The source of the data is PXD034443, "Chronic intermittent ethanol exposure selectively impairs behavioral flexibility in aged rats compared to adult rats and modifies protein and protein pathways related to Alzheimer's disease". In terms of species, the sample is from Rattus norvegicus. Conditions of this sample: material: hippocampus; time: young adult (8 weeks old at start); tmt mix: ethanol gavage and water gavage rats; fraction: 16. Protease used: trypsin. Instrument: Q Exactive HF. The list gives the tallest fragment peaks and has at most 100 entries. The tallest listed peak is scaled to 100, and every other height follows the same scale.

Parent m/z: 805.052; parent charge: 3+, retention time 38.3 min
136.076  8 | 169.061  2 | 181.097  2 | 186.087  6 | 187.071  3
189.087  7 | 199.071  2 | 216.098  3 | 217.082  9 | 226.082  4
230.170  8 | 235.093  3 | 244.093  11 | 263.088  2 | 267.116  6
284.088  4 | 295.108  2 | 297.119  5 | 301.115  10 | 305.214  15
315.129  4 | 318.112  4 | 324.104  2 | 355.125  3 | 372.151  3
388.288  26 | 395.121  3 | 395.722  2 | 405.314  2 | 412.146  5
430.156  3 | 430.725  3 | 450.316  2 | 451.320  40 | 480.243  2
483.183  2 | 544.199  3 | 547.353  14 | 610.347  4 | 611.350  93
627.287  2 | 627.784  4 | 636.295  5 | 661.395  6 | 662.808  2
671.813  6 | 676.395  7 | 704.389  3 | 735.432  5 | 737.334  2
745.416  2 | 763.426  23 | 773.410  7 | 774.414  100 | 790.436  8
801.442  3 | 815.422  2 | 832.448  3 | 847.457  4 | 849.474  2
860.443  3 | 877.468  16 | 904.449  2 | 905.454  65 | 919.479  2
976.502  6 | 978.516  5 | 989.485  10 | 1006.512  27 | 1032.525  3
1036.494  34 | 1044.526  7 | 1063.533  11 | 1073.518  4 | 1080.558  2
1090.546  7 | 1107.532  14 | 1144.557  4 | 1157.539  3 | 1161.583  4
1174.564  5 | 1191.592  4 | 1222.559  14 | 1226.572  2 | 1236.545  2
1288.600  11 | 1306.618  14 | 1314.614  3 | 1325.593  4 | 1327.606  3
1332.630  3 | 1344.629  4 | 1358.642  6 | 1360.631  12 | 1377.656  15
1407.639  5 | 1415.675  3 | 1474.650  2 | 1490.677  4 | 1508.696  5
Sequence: SENK(+304.21)NEGQDAMMYC(+57.02)K(+304.21)
Match probability: 0.99
Molecular formula: C87[13C]14H163N23[15N]4O34S3 | Explained intensity: 77% | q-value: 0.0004 | From protein: Neuroplastin (Nptn, P97546) | Location: 245-259
Explained peaks:
y1	451.320
y2	611.350
y3	774.414
y4	905.454
y5	1036.494
y6	1107.532
y7	1222.559
y9	1407.639
b2	217.082
b4	763.426
b5	877.468
b6	1006.512
b7	1063.533
b8	1191.592
b9	1306.618
b10	1377.656
b11	1508.696
b2-H2O	199.071
b4-H2O	745.416
b5-NH3	860.443
b5-NH3++	430.725
b6-NH3	989.485
b8-NH3	1174.564
b9-H2O	1288.600
b10-NH3	1360.631
b11-H2O	1490.677
a2	189.087
a4	735.432
a5	849.474
a6	978.516
int. EG-H2O	169.061
int. GQ	186.087
int. EG	187.071
int. EN-CO	216.098
int. EN-H2O	226.082
int. MM-CO	235.093
int. EN	244.093
int. MM	263.088
int. EGQ-H2O	297.119
int. NEG	301.115
int. EGQ	315.129
int. DAM	318.112
int. GQDA	372.151
int. EGQD	430.156
int. NK(+304.21)	547.353
int. NK(+304.21)N	661.395
int. ENK(+304.21)	676.395
int. ENK(+304.21)N	790.436
imm. Y	136.076
tag ion	305.214